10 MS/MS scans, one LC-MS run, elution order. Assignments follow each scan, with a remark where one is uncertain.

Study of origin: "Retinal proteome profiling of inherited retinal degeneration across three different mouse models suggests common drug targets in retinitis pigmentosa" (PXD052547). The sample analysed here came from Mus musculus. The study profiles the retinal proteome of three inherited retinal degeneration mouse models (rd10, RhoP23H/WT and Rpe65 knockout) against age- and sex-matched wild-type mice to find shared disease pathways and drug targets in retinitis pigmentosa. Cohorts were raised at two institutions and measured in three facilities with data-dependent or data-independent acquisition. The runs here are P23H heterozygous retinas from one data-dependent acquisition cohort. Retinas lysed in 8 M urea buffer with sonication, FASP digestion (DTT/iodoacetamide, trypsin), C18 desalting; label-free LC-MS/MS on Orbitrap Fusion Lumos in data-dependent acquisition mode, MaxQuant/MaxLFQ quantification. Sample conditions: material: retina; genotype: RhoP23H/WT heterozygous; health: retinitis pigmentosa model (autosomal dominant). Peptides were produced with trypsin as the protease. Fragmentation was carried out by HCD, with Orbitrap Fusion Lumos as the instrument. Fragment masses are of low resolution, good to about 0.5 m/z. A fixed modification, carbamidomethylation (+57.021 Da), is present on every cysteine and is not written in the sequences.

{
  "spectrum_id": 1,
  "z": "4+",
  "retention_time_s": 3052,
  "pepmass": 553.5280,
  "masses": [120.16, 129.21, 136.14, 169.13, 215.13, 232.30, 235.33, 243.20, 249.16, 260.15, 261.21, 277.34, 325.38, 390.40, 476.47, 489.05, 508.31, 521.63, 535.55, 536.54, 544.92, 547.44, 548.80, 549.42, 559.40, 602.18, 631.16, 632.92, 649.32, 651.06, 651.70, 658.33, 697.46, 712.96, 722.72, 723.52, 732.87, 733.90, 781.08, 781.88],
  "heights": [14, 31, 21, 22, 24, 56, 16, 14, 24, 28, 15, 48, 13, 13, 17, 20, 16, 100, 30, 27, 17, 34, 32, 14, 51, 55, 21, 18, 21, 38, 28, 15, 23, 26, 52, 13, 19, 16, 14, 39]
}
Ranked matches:
* CVFELPAENAKPHDVEINK via the M+1 peak: 0.85
Marked peaks:
521.63 → y14+++ or b9-H2O++
232.30 → a2
602.18 → y5 or y16+++
559.40 → y15+++
781.88 → y14++
651.06 → b17+++ or y17+++
548.80 → parent-H2O++++
129.21 → y1-H2O
260.15 → b2
697.46 → y12++
649.32 → b5
489.05 → y13+++
732.87 → y13++
632.92 → y11++
476.47 → y8++
120.16 → immonium F

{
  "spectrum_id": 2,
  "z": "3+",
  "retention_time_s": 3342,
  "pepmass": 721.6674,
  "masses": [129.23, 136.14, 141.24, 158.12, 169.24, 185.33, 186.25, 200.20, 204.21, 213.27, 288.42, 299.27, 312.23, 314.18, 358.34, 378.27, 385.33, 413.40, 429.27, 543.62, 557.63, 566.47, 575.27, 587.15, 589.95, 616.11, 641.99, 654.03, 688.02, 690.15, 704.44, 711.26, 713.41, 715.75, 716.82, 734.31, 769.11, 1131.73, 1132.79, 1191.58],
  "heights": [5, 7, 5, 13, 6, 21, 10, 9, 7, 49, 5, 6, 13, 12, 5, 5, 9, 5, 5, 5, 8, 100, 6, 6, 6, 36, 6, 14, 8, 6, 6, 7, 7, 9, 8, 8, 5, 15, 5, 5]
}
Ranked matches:
* NAQAIEDMVGYAQETQHEK via the M+1 peak: 0.60
* NAQAIEDMVGYAQ[+0.9840]ETQHEK: 0.10
* NAQAIEDMVGYAQETQ[+0.9840]HEK: 0.05
Marked peaks for the leading candidate:
158.12 → a2
314.18 → b3
385.33 → b4
715.75 → parent-H2O+++
711.26 → y12++
136.14 → immonium Y
169.24 → b2-NH3
413.40 → y3
129.23 → y1-H2O

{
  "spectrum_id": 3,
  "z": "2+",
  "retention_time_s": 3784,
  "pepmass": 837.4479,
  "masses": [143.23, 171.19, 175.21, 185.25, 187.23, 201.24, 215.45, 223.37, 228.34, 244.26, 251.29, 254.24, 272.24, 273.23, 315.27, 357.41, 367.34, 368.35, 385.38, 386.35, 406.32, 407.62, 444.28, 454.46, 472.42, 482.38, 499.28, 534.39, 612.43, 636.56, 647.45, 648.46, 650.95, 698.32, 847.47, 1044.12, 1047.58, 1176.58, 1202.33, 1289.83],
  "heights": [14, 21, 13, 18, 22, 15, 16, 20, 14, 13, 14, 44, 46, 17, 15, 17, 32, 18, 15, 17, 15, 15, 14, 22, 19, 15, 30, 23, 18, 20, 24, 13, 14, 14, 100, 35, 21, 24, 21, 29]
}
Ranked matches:
* AVTISGTPDAIIQ[+0.9840]CVK: 0.40
* AVTISGTPDAIIQCVK via the M+1 peak: 0.10
Marked peaks for the leading candidate:
272.24 → b3
254.24 → b3-H2O
367.34 → b4-H2O
1289.83 → y12
454.46 → b5-H2O
171.19 → b2
636.56 → y12-H2O++
472.42 → b5
612.43 → b7-H2O
357.41 → a4
406.32 → y3
385.38 → b4
143.23 → a2
444.28 → a5
228.34 → y2-H2O
244.26 → a3

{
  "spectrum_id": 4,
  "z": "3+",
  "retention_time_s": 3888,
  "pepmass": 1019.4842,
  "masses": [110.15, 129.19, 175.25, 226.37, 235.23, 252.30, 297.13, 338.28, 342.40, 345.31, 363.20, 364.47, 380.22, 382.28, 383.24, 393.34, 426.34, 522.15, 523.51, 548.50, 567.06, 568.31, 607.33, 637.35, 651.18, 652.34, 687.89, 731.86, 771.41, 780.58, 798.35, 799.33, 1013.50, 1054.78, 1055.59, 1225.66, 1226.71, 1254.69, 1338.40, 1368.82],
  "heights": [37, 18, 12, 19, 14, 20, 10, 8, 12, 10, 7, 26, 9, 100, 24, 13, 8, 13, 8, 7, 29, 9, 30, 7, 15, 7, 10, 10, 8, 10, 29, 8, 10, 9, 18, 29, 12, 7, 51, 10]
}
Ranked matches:
* LMHPQPEDPAKESVQDEN[+0.9840]LVFEEFAR: 0.45
* LMHPQPEDPAKESVQ[+0.9840]DENLVFEEFAR: 0.30
Marked peaks for the leading candidate:
382.28 → b3
1338.40 → y23++
110.15 → immonium H
607.33 → b5
1225.66 → y21++
798.35 → y6
383.24 → b3 M+1
651.18 → y5
522.15 → y4
393.34 → y3
175.25 → y1
1013.50 → parent-H2O+++
780.58 → b14++
799.33 → y6 M+1
771.41 → b14-H2O++
523.51 → b9++
1254.69 → y10
652.34 → y5 M+1

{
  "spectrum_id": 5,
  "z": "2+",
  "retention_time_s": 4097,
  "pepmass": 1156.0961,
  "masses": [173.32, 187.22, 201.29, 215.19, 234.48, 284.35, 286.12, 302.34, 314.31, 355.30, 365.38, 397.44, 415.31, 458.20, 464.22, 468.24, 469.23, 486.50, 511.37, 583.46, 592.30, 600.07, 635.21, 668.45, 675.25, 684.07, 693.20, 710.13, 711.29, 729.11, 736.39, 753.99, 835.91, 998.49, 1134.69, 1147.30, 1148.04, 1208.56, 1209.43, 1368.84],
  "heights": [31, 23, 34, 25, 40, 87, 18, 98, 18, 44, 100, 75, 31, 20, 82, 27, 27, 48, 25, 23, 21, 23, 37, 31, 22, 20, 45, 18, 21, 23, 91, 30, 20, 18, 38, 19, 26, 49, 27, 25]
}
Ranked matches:
* SITIANQTNCPLYVTK[+43.0058]VMSK: 0.90
Marked peaks:
365.38 → y3
302.34 → b3
736.39 → y6
284.35 → b3-H2O
464.22 → y4
397.44 → b4-H2O
1208.56 → y10
486.50 → b5
234.48 → y2
635.21 → y5
201.29 → b2
173.32 → a2
415.31 → b4
1209.43 → y10 M+1
468.24 → b5-H2O
1148.04 → parent-NH3++
1368.84 → y11
583.46 → b6-NH3
1147.30 → parent-H2O++
998.49 → y8

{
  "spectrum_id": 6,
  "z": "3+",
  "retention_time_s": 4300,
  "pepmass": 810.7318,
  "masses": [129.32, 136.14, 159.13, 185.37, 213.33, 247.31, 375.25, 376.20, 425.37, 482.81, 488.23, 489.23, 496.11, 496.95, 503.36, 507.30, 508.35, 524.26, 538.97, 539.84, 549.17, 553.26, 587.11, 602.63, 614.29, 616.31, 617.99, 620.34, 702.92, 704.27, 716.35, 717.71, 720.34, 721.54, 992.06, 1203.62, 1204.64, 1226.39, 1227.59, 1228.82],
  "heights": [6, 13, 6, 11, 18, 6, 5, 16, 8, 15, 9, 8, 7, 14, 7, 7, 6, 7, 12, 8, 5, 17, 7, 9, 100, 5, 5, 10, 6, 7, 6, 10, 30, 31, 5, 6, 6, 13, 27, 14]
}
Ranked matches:
* MDLEKPNYIVPDYMPVVYDK via the M+1 peak: 0.55
* MDLEKPN[+0.9840]YIVPDYMPVVYDK: 0.25
Marked peaks for the leading candidate:
614.29 → y10++
720.34 → y6
213.33 → y3++
553.26 → b9++
1226.39 → y10
136.14 → immonium Y
602.63 → b10++
425.37 → y3
507.30 → y4-NH3
524.26 → y4
1203.62 → b10
247.31 → b2
1204.64 → b10 M+1

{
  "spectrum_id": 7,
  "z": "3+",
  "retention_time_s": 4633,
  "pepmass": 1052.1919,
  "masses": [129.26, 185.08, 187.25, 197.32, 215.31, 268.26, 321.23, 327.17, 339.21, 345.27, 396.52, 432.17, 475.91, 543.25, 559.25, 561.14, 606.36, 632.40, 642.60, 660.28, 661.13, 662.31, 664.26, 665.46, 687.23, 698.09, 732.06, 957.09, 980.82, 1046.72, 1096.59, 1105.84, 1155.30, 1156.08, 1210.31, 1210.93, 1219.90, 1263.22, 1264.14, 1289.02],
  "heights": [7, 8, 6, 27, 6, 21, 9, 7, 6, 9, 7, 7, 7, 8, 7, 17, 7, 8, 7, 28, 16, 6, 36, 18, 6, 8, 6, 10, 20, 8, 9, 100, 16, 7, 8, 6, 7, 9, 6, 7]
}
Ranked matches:
* LTAPSCSEVPLQGYQQ[+0.9840]ALEASMKPFVSSK: 0.25
* LTAPSCSEVPLQGYQ[+0.9840]QALEASMKPFVSSK: 0.25
* LTAPSCSEVPLQ[+0.9840]GYQQALEASMKPFVSSK: 0.25
* LTAPSCSEVPLQGYQQALEASMKPFVSSK via the M+1 peak: 0.05
Marked peaks for the leading candidate:
1105.84 → y20++
664.26 → y6
980.82 → y27+++
665.46 → y6 M+1
1155.30 → b11 or y21++
957.09 → y26+++
1263.22 → y23++
321.23 → y3
1096.59 → y20-H2O++
1210.31 → y11
396.52 → y7++
1219.90 → y22++

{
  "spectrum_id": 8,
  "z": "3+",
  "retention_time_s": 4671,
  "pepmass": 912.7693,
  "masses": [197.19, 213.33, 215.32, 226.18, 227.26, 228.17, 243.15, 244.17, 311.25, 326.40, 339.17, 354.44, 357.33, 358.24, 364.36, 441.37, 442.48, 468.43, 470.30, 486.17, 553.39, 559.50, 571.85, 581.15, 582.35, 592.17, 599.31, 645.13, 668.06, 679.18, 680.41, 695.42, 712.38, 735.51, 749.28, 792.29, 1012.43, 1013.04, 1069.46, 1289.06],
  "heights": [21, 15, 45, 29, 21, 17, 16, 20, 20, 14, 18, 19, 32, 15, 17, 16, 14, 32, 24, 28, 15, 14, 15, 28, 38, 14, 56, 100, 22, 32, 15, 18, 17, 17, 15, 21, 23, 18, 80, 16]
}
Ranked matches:
* EIENLILNDPDFQHEDYNFLTR via the M+1 peak: 0.20
* EIENLILN[+0.9840]DPDFQHEDYNFLTR: 0.15
* EIENLILNDPDFQHEDYN[+0.9840]FLTR: 0.10
* EIENLILNDPDFQ[+0.9840]HEDYNFLTR: 0.05
Marked peaks for the leading candidate:
1069.46 → y17++
599.31 → b5
215.32 → a2
582.35 → b5-NH3
581.15 → b5-H2O
486.17 → b4
470.30 → b8++
1012.43 → y16++
695.42 → b6-NH3
735.51 → y11++
712.38 → b6
243.15 → b2

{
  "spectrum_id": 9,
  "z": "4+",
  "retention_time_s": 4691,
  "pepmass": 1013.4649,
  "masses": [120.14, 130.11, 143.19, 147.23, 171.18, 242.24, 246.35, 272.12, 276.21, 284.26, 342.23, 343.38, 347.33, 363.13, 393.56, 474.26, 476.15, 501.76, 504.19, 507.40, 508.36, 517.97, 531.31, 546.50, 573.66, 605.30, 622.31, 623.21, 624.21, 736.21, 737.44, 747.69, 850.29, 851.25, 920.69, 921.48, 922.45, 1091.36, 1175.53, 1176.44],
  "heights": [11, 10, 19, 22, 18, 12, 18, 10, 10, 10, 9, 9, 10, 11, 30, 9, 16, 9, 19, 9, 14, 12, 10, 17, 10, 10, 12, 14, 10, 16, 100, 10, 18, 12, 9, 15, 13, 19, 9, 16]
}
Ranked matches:
* GILGYTEDQVVSCDFNSNSHSSTFDAGAGIALNDN[+0.9840]FVK: 0.50
* GILGYTEDQVVSCDFNSNSHSSTFDAGAGIALN[+0.9840]DNFVK: 0.35
Marked peaks for the leading candidate:
737.44 → y6
393.56 → y3
147.23 → y1
143.19 → a2
504.19 → b5
171.18 → b2
850.29 → y7
246.35 → y2
546.50 → y10++
921.48 → y8
508.36 → y4
623.21 → y5
517.97 → y9++
851.25 → y7 M+1
120.14 → immonium F
130.11 → y1-NH3
605.30 → b6
284.26 → b3

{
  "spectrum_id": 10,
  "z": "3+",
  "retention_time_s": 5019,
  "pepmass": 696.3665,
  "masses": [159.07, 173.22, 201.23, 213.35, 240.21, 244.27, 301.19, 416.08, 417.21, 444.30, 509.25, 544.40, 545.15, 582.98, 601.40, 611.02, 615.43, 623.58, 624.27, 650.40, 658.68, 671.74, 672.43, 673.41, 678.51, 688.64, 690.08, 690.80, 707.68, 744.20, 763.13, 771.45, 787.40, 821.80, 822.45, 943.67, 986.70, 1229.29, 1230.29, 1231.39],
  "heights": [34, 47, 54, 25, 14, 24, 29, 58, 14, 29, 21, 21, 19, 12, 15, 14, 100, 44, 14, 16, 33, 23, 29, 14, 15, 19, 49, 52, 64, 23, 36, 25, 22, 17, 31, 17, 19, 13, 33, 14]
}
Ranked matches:
* ISGWTQALPDMVVSHLFGK via the M+1 peak: 0.90
Marked peaks:
615.43 → y11++
707.68 → y13++
201.23 → b2
690.08 → parent-H2O+++
173.22 → a2
159.07 → immonium W
658.68 → y18+++
301.19 → y5++
444.30 → b4
771.45 → y14++
671.74 → y12++
787.40 → y7
509.25 → y9++
688.64 → y6
943.67 → y17++
821.80 → y15++
650.40 → b12++
601.40 → y5
240.21 → b3-H2O